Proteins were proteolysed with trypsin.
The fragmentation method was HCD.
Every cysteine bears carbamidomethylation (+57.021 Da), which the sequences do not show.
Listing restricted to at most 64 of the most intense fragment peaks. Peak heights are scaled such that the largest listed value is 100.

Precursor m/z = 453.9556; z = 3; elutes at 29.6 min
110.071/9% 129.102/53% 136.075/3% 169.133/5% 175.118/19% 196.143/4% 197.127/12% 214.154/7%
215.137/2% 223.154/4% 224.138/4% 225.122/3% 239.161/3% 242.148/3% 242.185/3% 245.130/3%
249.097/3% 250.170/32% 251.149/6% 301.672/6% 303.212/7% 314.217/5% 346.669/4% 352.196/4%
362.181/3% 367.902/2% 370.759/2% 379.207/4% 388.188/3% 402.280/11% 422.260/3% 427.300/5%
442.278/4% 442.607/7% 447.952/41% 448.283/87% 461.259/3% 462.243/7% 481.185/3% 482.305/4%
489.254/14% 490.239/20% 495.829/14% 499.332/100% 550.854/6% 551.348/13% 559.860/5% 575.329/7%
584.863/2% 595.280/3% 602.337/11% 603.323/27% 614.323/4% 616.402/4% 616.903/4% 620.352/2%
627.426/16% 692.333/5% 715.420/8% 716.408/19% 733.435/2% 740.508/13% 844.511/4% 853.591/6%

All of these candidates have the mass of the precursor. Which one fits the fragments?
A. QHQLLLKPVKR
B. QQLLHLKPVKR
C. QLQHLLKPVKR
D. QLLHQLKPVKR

C, sequence QLQHLLKPVKR.

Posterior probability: 99%
Fragment assignments:
m/z 110.071: imm H
m/z 169.133: internal PV-28
m/z 175.118: y1
m/z 197.127: internal PV
m/z 214.154: a2
m/z 223.154: internal HL-28
m/z 224.138: b2-18
m/z 225.122: b2-17
m/z 242.148: b2
m/z 242.185: internal LK
m/z 245.130: b4-18^2
m/z 250.170: y4^2
m/z 251.149: internal HL
m/z 301.672: b5-18^2
m/z 303.212: y2
m/z 314.217: y5^2
m/z 352.196: b3-18
m/z 370.759: y6^2
m/z 379.207: internal LQH
m/z 402.280: y3
m/z 422.260: b7-18^2
m/z 427.300: y7^2
m/z 447.952: prec-18^3
m/z 448.283: prec-17^3
m/z 482.305: y4-17
m/z 489.254: b4-18
m/z 490.239: b4-17
m/z 495.829: y8^2
m/z 499.332: y4
m/z 551.348: y9-17^2
m/z 559.860: y9^2
m/z 584.863: b10-17^2
m/z 602.337: b5-18
m/z 603.323: b5-17
m/z 616.402: y10^2
m/z 616.903: y10^2 M+1
m/z 620.352: b5
m/z 627.426: y5
m/z 715.420: b6-18
m/z 716.408: b6-17
m/z 733.435: b6
m/z 740.508: y6
m/z 853.591: y7